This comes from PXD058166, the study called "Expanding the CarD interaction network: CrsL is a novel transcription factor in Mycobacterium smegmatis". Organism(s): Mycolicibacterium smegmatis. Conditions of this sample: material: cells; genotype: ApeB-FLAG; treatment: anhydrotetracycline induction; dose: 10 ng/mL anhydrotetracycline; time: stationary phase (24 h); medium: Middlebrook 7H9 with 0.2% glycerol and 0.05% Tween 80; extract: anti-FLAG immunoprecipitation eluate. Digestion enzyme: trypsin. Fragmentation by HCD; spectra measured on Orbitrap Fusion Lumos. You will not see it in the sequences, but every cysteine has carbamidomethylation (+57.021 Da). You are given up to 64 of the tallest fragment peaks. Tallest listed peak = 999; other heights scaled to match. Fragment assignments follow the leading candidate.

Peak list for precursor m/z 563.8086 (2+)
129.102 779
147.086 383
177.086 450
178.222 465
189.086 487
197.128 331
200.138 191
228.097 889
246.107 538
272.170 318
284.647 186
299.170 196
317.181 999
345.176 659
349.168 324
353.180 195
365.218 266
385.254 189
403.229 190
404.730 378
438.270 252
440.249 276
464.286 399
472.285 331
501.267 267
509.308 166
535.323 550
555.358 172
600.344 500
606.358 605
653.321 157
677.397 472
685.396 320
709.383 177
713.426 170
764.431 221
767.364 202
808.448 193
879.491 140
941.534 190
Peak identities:
- 177.09: y2+
- 189.09: b2+
- 228.10: b3-H2O+
- 246.11: b3+
- 317.18: a4+
- 345.18: b4+
- 365.22: internal VPAP
- 438.27: internal PVVAA
- 464.29: internal PAPVV
- 509.31: internal PVVAAA
- 535.32: internal PAPVVA
- 709.38: b8+
- 764.43: y9-H2O+
- 808.45: b9+
- 879.49: b10+
Best match: STGVPAPVVAAAS, probability 99%
Molecular formula: C49H83N13O17
Precursor error: -0.3 ppm
Intensity explained: 45%
Protein match: Lipolytic enzyme, G-D-S-L (MSMEI_5133, I7G775)
Residues: 305-317
Protein's organism: Mycolicibacterium smegmatis
Precursor neutral mass: 1125.603 Da
Further peaks fit a co-eluting peptide: NICQACETLQSIPR [z=3] - y2+ 272.17, y3+ 385.25, y4+ 472.29, y5+ 600.34, y6+ 713.43